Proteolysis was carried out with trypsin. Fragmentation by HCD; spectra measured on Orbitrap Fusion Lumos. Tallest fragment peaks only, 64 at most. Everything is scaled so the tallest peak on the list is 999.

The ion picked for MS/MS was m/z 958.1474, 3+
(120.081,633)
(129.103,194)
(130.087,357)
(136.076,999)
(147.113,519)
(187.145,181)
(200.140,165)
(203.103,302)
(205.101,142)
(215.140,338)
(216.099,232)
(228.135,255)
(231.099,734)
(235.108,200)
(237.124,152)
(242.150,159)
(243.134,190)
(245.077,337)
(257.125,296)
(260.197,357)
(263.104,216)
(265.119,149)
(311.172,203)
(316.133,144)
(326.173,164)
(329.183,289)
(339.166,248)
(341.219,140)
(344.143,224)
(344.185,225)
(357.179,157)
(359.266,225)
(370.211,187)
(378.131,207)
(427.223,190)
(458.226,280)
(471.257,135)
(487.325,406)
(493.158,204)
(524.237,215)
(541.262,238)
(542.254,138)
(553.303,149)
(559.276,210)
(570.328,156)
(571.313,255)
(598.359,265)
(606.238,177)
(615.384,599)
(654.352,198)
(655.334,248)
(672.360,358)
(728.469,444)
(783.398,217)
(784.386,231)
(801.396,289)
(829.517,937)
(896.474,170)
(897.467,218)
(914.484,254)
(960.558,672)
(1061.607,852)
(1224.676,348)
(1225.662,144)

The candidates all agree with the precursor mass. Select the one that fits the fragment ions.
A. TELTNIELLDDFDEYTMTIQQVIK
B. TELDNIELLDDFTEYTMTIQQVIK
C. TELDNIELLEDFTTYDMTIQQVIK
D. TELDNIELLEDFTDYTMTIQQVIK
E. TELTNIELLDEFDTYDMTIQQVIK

A fits best. b and y ion matches: 16 for A, 12 for B, 10 for C, 12 for D and 14 for E.

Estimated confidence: firm
Fragment annotation: 147.113 y1 +K; 260.197 y2 +I; 359.266 y3 +V; 487.325 y4 +Q; 615.384 y5 +Q; 728.469 y6 +I; 829.517 y7 +T; 960.558 y8 +M; 1061.607 y9 +T; 1224.676 y10 +Y; 231.099 b2 +TE; 344.185 b3 +L; 559.276 b5 +TN; 672.360 b6 +I; 801.396 b7 +E; 914.484 b8 +L; 129.103 y1-H2O; 130.087 y1-NH3; 598.359 y5-NH3; 326.173 b3-H2O; 427.223 b4-H2O; 541.262 b5-H2O; 654.352 b6-H2O; 655.334 b6-NH3; 783.398 b7-H2O; 896.474 b8-H2O; 897.467 b8-NH3; 203.103 a2; 187.145 int. LT-CO; 200.140 int. NI-CO; 215.140 int. LT; 216.099 int. TN; 228.135 int. NI; 235.108 int. DF-CO; 237.124 int. YT-CO; 242.150 int. IQ; 243.134 int. EL; 245.077 int. DE; 257.125 int. QQ; 263.104 int. DF; 265.119 int. YT; 311.172 int. LTN-H2O; 329.183 int. LTN; 339.166 int. NIE-H2O; 341.219 int. QVI; 357.179 int. NIE; 370.211 int. IQQ; 378.131 int. DDF; 458.226 int. ELTN; 471.257 int. TIQQ; 493.158 int. DDFD; 120.081 imm F; 136.076 imm Y